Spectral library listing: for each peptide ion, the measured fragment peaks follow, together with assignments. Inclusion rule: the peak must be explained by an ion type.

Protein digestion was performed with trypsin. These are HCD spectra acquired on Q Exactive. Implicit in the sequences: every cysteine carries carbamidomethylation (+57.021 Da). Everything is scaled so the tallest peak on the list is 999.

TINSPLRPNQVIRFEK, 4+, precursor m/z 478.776
187.144 999 a2
202.082 58 int. NS
215.139 75 b2
228.134 86 int. IN
367.245 60 int. PLR
499.629 75 y12^3
499.962 77 y12^3 isotope
579.329 63 y4
643.871 58 y10^2
644.374 62 y10^2 isotope
675.388 44 y5-NH3
691.901 81 y11-NH3^2
692.407 243 y5
700.413 155 y11^2
706.405 58 int. PLRPNQ
740.427 112 y12-NH3^2
748.939 490 y12^2
791.478 103 y6
792.461 125 y13^2
849.472 44 y14^2
849.977 58 y14^2 isotope
1130.633 166 y9
Posterior probability: 0.99